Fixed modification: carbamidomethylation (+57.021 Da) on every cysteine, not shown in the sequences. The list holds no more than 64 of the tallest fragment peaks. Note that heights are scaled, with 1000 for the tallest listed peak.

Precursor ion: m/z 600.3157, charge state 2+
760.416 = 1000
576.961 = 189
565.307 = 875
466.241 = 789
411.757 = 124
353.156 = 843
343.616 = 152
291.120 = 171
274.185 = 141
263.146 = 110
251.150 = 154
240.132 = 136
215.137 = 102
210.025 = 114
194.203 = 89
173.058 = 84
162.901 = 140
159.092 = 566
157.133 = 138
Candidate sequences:
  NTHIVVSWMI (fair)
Measured neutral mass: 1198.617 Da
Identified fragments: 159.092 imm W | 251.150 internal HI | 263.146 y2 | 353.156 b3 | 466.241 b4 | 565.307 b5

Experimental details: The study asks how the proteome of the anoxia-tolerant crucian carp responds to anoxia and reoxygenation. Brain, heart and liver from fish kept in normoxia, five days of anoxia, or five days of anoxia plus one day of reoxygenation (six fish per group) were analysed by label-free proteomics. The sample: organism: Carassius carassius. For digestion, trypsin was used. Recorded on Q Exactive.